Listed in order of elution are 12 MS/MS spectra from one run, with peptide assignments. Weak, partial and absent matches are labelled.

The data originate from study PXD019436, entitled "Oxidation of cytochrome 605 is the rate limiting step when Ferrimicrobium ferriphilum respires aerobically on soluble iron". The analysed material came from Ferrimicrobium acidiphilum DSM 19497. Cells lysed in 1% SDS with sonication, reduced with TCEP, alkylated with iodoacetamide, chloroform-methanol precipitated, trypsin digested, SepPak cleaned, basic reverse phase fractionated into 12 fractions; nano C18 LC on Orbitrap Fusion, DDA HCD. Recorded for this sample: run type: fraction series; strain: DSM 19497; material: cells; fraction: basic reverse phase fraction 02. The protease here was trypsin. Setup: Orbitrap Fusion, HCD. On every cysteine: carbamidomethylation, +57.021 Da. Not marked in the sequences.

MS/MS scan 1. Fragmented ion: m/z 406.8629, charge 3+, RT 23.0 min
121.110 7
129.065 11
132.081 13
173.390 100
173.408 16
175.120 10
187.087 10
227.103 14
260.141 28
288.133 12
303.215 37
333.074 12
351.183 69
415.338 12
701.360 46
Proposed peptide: TWETPEGDKR
Estimated confidence: 0.90
Mods: none
Cleavages seen: 4 of 9
Protein match: Single-stranded DNA-binding protein (ssb, A0A0D8FW67)
Precursor neutral mass: 1217.567 Da
Fragment matches: {"y1": 175.120, "PE internal": 227.103, "a2": 260.141, "b2": 288.133, "y2": 303.215, "y6 2+": 351.183, "y6": 701.360}

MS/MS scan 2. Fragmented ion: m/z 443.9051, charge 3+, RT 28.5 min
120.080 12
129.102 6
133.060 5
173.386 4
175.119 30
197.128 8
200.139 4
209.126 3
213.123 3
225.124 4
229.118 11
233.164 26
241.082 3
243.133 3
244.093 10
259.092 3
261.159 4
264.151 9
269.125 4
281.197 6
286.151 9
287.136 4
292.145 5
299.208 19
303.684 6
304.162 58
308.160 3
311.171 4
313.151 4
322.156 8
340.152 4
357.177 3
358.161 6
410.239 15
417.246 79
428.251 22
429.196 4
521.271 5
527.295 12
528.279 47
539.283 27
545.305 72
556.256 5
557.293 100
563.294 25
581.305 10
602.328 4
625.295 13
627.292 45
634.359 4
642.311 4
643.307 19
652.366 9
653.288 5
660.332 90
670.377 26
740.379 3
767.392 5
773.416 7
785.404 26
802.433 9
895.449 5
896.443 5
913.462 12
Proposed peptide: KAVEELDQLER
Estimated confidence: 0.99
Mods: none
Cleavages seen: 9 of 10
Protein match: RNA polymerase sigma factor SigA (sigA, A0A0D8FTL8)
Precursor neutral mass: 1328.693 Da
Fragment matches: {"y1": 175.119, "b2": 200.139, "y3 2+": 209.126, "EL-H2O internal": 225.124, "VE internal": 229.118, "EE-H2O internal": 241.082, "EL internal": 243.133, "DQ internal": 244.093, "EE internal": 259.092, "y4-H2O 2+": 264.151, "b3-H2O": 281.197, "y2-H2O": 286.151, "y2-NH3": 287.136, "b3": 299.208, "y2": 304.162, "y5-NH3 2+": 322.156, "VEE-H2O internal": 340.152, "LDQ internal": 357.177, "VEE internal": 358.161, "b4-H2O": 410.239, "y3": 417.246, "b4": 428.251, "AVEE internal": 429.196, "y4-H2O": 527.295, "y4-NH3": 528.279, "b5-H2O": 539.283, "y4": 545.305, "b5": 557.293, "y5-NH3": 643.307, "b6-H2O": 652.366, "y5": 660.332, "b6": 670.377, "b7-H2O": 767.392, "y6": 773.416, "b7": 785.404, "b8-H2O": 895.449, "b8-NH3": 896.443, "b8": 913.462}

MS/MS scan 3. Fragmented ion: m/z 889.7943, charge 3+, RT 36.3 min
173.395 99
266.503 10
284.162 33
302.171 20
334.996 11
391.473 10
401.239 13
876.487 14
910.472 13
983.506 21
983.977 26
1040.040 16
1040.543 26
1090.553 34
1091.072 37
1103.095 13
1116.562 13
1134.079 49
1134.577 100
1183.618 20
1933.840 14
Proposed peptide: STLVSTIM(ox)GRPNYQVESGSIVIDGK
Estimated confidence: 0.60
Precursor neutral mass: 2666.361 Da
Fragment matches: {"b3-H2O": 284.162, "b3": 302.171, "b4": 401.239, "y18 2+": 983.506, "y19 2+": 1040.040, "y19 2+ 13C": 1040.543, "y20 2+": 1090.553, "y21 2+": 1134.079, "y21 2+ 13C": 1134.577, "y22 2+": 1183.618}

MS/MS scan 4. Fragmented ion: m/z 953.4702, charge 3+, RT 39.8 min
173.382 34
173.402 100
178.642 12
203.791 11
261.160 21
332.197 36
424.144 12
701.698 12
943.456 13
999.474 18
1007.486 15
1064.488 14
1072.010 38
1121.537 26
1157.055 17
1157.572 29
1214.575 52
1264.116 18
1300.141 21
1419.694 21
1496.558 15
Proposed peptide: FLAVDAVEQANSGHPGTPMAM(ox)APVIYR
Estimated confidence: 0.45
Alternative assignments: FLAVDAVEQANSGHPGTPM(ox)AMAPVIYR (confidence 0.45)
Too few site-determining ions to place the modification firmly.
Protein match: Transketolase (tkt1, A0A0D8FXP6)
Precursor neutral mass: 2857.389 Da
Fragment matches, taking the likeliest candidate: {"b2": 261.160, "b3": 332.197, "y18 2+": 943.456, "y19 2+": 1007.486, "y20 2+": 1072.010, "y21 2+": 1121.537, "y22 2+": 1157.055, "y23 2+": 1214.575, "y24 2+": 1264.116}

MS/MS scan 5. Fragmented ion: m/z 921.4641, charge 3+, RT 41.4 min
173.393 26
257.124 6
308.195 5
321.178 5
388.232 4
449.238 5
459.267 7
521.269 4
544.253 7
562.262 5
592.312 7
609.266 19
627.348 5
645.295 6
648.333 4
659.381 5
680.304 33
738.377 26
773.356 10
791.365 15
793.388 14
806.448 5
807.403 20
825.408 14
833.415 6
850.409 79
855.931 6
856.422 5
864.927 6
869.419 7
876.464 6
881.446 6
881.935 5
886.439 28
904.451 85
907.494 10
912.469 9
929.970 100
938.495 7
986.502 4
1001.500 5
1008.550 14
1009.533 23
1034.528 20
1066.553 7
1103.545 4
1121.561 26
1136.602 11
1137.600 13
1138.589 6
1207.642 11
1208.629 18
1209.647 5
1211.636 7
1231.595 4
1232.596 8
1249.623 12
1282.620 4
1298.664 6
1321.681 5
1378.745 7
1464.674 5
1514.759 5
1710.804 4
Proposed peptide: AGQASFTQLPPLSGSAQSIAGLACQSSK
Estimated confidence: 0.99
Mods: only the fixed ones
Cleavages seen: 16 of 27
Protein match: Uncharacterized protein (FEAC_28420, A0A0D8FT56)
Precursor neutral mass: 2761.370 Da
Fragment matches: {"b3": 257.124, "LPP internal": 308.195, "y3": 321.178, "y4": 449.238, "b6-H2O": 544.253, "b6": 562.262, "y5": 609.266, "b7-H2O": 645.295, "y6": 680.304, "b8-H2O": 773.356, "b8": 791.365, "y7": 793.388, "y8": 850.409, "y18 2+": 881.446, "b9-H2O": 886.439, "b9": 904.451, "y19 2+": 929.970, "y20 2+": 986.502, "b10": 1001.500, "y10": 1034.528, "y11-H2O": 1103.545, "y11": 1121.561, "b12": 1211.636, "y12-NH3": 1232.596, "y12": 1249.623, "b13": 1298.664}

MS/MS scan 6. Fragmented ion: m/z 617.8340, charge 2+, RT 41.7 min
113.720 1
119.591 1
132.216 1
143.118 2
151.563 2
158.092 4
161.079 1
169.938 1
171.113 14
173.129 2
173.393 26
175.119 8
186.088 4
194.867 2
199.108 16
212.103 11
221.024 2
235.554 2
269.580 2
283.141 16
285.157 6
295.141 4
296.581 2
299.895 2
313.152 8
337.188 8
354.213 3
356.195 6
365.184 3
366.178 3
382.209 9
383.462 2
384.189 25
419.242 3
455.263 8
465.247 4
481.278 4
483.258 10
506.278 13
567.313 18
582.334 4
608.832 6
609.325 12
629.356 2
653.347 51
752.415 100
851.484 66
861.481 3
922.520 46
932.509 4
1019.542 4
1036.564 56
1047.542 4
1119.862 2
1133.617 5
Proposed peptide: TPNAVVFSMLR
Estimated confidence: 0.99
Mods: none
Cleavages seen: 9 of 10
Protein match: Colanic acid/biofilm transcriptional regulator (FEAC_12430, A0A0D8FVD7)
Precursor neutral mass: 1233.653 Da
Fragment matches: {"y1-NH3": 158.092, "a2": 171.113, "y1": 175.119, "NA internal": 186.088, "b2": 199.108, "PN internal": 212.103, "PNA internal": 283.141, "a3": 285.157, "b3-H2O": 295.141, "b3": 313.152, "a4": 356.195, "b4-H2O": 366.178, "PNAV internal": 382.209, "b4": 384.189, "y3": 419.242, "a5": 455.263, "b5-H2O": 465.247, "PNAVV internal": 481.278, "b5": 483.258, "y4": 506.278, "y10 2+": 567.313, "parent-H2O 2+": 608.832, "parent-NH3 2+": 609.325, "y5": 653.347, "y6": 752.415, "y7": 851.484, "y8": 922.520, "y9-NH3": 1019.542, "y9": 1036.564, "y10": 1133.617}

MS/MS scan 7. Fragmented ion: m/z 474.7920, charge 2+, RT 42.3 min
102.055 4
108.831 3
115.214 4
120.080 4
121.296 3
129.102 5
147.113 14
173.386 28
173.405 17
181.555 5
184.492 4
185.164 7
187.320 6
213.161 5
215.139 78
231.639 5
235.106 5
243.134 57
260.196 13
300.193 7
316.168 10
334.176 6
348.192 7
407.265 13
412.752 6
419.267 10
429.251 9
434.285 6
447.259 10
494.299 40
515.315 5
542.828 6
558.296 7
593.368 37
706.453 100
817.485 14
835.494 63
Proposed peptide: IEIVSFLK
Estimated confidence: 0.99
Mods: none
Cleavages seen: 7 of 7
Protein match: LexA repressor (lexA, A0A0D8FVT6)
Precursor neutral mass: 947.569 Da
Fragment matches: {"imm E": 102.055, "imm F": 120.080, "y1-H2O": 129.102, "y1": 147.113, "IV-CO internal": 185.164, "IV internal": 213.161, "a2": 215.139, "SF internal": 235.106, "b2": 243.134, "y2": 260.196, "IVS internal": 300.193, "VSF-H2O internal": 316.168, "VSF internal": 334.176, "SFL internal": 348.192, "y3": 407.265, "IVSF internal": 447.259, "y4": 494.299, "y5": 593.368, "y6": 706.453, "y7-H2O": 817.485, "y7": 835.494}

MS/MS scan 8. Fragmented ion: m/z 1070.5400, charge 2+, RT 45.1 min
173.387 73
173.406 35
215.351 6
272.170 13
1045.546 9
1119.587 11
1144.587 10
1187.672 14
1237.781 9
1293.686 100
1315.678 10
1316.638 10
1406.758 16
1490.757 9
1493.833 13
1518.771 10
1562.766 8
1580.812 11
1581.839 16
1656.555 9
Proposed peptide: TWNSASSLPVESYGYLIPR
Estimated confidence: 0.60
Precursor neutral mass: 2139.065 Da
Fragment matches: {"y2": 272.170, "y11": 1293.686, "y12": 1406.758, "y14": 1580.812}

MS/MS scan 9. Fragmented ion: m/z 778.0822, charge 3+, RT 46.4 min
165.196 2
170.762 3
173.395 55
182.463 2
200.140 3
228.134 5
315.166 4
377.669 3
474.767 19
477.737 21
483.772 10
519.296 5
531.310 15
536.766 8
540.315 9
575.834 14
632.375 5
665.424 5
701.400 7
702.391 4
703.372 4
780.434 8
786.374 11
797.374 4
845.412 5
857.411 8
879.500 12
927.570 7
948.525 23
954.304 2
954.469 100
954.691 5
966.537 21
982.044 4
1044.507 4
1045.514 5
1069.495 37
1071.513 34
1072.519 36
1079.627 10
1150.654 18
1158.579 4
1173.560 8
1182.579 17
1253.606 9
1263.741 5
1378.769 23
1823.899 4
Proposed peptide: AGLRPGIDVSLALDPASTEFFR
Estimated confidence: 0.90
Mods: none
Cleavages seen: 9 of 21
Protein match: Enolase (eno, A0A0D8FVC8)
Precursor neutral mass: 2331.225 Da
Fragment matches: {"b10-H2O 2+": 474.767, "y8 2+": 477.737, "b10 2+": 483.772, "b11-H2O 2+": 531.310, "b11 2+": 540.315, "b12 2+": 575.834, "b13 2+": 632.375, "b8": 780.434, "y6": 786.374, "y7": 857.411, "b9": 879.500, "b10-H2O": 948.525, "y8": 954.469, "b10": 966.537, "y9": 1069.495, "b11": 1079.627, "b12": 1150.654, "y10": 1182.579, "y11": 1253.606, "b13": 1263.741, "b14": 1378.769}

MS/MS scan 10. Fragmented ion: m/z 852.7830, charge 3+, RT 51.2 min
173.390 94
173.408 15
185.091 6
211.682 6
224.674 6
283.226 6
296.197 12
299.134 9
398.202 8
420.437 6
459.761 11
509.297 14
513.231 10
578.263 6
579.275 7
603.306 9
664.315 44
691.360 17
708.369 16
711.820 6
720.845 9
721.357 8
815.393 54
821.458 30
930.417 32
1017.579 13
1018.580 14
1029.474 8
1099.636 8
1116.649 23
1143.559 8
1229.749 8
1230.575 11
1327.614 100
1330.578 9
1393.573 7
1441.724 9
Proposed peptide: QFGYVILPVVIPSNVDPDEALDR
Estimated confidence: 0.90
Mods: none
Cleavages seen: 10 of 22
Protein match: Type I restriction enzyme EcoKI subunit R (FEAC_19760, A0A0D8FT05)
Precursor neutral mass: 2555.327 Da
Fragment matches: {"PS internal": 185.091, "PVV internal": 296.197, "PSN internal": 299.134, "PSNV internal": 398.202, "PSNVD internal": 513.231, "b5-NH3": 578.263, "y5": 603.306, "y12 2+": 664.315, "b6": 708.369, "y13 2+": 720.845, "y7": 815.393, "b7": 821.458, "y8": 930.417, "b9": 1017.579, "b9 13C": 1018.580, "y9": 1029.474, "b10-NH3": 1099.636, "b10": 1116.649, "b11": 1229.749, "y11": 1230.575, "y12": 1327.614}

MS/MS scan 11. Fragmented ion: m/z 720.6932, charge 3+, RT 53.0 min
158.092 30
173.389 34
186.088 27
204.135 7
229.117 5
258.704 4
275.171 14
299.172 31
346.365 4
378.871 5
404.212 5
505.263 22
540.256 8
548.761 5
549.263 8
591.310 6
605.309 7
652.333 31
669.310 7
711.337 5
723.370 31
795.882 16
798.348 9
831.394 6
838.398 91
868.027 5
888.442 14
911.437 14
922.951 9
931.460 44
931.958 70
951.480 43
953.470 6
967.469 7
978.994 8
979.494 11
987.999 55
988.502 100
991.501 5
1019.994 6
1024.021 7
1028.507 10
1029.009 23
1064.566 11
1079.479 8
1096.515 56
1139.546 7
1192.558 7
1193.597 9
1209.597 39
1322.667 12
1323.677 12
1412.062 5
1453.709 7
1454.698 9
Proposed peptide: NALSLAHMEELLDAFTEAGK
Estimated confidence: 0.99
Mods: none
Cleavages seen: 15 of 19
Protein match: Enoyl-CoA hydratase domain-containing protein 3, mitochondrial (scpB, A0A0D8FYW5)
Precursor neutral mass: 2159.058 Da
Fragment matches: {"a2": 158.092, "b2": 186.088, "y2": 204.135, "LD internal": 229.117, "y3": 275.171, "b3": 299.172, "y4": 404.212, "y5": 505.263, "b10 2+": 548.761, "b11 2+": 605.309, "y6": 652.333, "y7": 723.370, "y14 2+": 795.882, "y15 2+": 831.394, "y8": 838.398, "y17-NH3 2+": 922.951, "y17 2+": 931.460, "y17 2+ 13C": 931.958, "y9": 951.480, "b9": 967.469, "y18-H2O 2+": 978.994, "y18-NH3 2+": 979.494, "y18 2+": 987.999, "y18 2+ 13C": 988.502, "y10": 1064.566, "b10-NH3": 1079.479, "b10": 1096.515, "b11-NH3": 1192.558, "y11": 1193.597, "b11": 1209.597, "b12": 1322.667, "b12 13C": 1323.677, "y13": 1453.709}

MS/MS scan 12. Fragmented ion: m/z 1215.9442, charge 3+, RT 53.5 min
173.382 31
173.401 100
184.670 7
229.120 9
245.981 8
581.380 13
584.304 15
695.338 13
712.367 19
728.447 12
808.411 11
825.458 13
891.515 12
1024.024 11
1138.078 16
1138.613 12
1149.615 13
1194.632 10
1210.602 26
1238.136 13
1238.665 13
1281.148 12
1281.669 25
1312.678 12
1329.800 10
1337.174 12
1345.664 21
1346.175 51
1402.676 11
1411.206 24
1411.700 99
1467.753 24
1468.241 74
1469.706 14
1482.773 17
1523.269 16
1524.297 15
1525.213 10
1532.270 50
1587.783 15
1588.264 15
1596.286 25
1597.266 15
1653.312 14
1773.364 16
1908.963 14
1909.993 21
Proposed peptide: LDLNQQLMESSLLDHPLTDGLYEEYFPLPVR
Estimated confidence: 0.90
Mods: none
Cleavages seen: 13 of 30
Protein match: NAD-specific glutamate dehydrogenase (gdhB, A0A0D8FYP6)
Precursor neutral mass: 3644.811 Da
Fragment matches: {"b2": 229.120, "y5": 581.380, "b5": 584.304, "b6-NH3": 695.338, "b6": 712.367, "y6": 728.447, "b7-NH3": 808.411, "b7": 825.458, "y7": 891.515, "y9": 1149.615, "y22 2+": 1281.148, "y10": 1312.678, "y23-NH3 2+": 1337.174, "y23 2+": 1345.664, "y23 2+ 13C": 1346.175, "y24-NH3 2+": 1402.676, "y24 2+": 1411.206, "y25 2+": 1467.753, "y12": 1482.773, "y26-NH3 2+": 1523.269, "y16": 1908.963}